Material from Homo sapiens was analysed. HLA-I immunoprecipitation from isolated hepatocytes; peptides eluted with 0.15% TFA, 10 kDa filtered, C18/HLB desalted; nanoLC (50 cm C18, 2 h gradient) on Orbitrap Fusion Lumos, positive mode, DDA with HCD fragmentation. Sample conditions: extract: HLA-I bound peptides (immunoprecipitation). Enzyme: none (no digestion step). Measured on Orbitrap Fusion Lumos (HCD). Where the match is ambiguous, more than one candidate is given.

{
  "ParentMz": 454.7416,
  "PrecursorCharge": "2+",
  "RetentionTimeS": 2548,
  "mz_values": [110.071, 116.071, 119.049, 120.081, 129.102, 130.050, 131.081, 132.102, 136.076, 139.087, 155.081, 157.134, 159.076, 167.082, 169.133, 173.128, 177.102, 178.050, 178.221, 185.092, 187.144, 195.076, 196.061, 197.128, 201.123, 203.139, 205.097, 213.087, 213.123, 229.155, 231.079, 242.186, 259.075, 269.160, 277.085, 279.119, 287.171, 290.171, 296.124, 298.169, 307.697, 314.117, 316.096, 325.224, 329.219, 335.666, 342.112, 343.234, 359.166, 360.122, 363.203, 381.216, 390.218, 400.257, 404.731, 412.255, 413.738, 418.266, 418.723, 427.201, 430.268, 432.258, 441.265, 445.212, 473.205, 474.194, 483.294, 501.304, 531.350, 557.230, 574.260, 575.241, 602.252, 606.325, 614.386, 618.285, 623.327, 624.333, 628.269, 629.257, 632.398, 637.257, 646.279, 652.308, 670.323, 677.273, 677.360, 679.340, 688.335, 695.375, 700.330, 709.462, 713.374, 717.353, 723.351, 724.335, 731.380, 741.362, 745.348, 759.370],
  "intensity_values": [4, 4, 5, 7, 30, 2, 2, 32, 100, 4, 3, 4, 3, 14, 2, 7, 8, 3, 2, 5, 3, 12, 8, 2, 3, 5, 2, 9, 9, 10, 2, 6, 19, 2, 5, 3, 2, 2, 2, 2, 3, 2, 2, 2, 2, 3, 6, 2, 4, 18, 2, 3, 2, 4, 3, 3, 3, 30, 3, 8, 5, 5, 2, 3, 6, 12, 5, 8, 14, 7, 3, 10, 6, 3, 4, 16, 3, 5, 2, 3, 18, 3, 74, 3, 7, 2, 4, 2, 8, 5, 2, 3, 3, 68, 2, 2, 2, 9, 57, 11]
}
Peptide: EM[Oxidation]TLKSAL
Match confidence: 99%
Theoretical neutral mass: 907.4685 Da
Explained intensity: 25%
Bond coverage: 7 of 7
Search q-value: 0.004
From protein: Proteasome subunit alpha type-4 (PSMA4, P25789)
Position in protein: 183-190
Organism: Homo sapiens
Labelled peaks: [(132.102, "y1"), (201.123, "y4-NH3^2"), (203.139, "y2"), (213.087, "b2-CH4SO"), (259.075, "b2-H2O"), (269.160, "int(KSA-H2O)"), (277.085, "b2"), (287.171, "int(KSA)"), (290.171, "y3"), (307.697, "y6-H2O^2"), (325.224, "int(TLK-H2O)"), (329.219, "int(LKS)"), (343.234, "int(TLK)"), (360.122, "b3-H2O"), (381.216, "y7-H2O^2"), (390.218, "y7^2"), (400.257, "y4-H2O"), (418.266, "y4"), (430.268, "int(TLKS)"), (473.205, "b4-H2O"), (531.350, "y5"), (614.386, "y6-H2O"), (632.398, "y6"), (688.335, "b6-H2O"), (759.370, "b7-H2O")]